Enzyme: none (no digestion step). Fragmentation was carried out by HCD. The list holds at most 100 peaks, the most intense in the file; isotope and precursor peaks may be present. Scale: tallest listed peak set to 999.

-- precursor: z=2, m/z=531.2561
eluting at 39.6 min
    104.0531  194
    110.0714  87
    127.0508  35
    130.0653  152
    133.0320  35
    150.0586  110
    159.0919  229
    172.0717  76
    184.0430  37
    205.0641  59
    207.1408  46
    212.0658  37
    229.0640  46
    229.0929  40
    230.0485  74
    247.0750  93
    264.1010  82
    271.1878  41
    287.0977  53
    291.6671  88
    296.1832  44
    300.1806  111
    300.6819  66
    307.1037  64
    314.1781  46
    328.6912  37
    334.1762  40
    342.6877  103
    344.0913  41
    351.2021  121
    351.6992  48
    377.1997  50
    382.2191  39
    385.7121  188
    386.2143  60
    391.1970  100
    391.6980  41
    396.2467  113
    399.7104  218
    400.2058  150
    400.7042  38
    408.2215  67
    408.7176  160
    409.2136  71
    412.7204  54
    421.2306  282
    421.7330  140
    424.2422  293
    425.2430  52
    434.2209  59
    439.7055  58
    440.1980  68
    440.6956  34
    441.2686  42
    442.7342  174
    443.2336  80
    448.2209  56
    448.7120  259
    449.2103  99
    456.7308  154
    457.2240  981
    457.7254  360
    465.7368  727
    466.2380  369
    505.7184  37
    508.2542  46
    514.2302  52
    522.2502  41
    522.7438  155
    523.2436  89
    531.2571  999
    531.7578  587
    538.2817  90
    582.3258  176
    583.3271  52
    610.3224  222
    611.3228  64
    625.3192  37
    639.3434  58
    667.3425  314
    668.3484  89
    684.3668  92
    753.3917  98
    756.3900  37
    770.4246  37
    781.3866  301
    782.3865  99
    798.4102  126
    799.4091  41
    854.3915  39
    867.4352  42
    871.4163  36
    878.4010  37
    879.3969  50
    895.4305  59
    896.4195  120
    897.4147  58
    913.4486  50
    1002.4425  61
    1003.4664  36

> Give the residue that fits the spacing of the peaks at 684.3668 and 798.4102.
The difference is 114.0434, which corresponds to asparagine (N), residue mass 114.0429.

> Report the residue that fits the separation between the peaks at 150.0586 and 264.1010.
Measured gap 114.0424 versus residue mass 114.0429: a match to asparagine (N).

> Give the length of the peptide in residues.
It contains 9 residues.

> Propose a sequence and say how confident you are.
RRGAWGNNM
Match confidence: 99%

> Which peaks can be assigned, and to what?
104.0531	immonium M
150.0586	y1
159.0919	immonium W
247.0750	y2-17
264.1010	y2
296.1832	b2-17
314.1781	b5^2+
334.1762	b6-17^2+
342.6877	b6^2+
391.1970	b7-17^2+
391.6980	b7-17^2+ iso1
399.7104	b7^2+
424.2422	b4-17
425.2430	b4-17 iso1
441.2686	b4
448.2209	b8-17^2+
456.7308	b8^2+
522.2502	prec-18^2+
522.7438	prec-17^2+
523.2436	prec-17^2+ iso1
531.2571	prec^2+
531.7578	prec^2+ iso1
610.3224	b5-17
611.3228	b5-17 iso1
667.3425	b6-17
668.3484	b6-17 iso1
684.3668	b6
781.3866	b7-17
782.3865	b7-17 iso1
798.4102	b7
799.4091	b7 iso1
895.4305	b8-17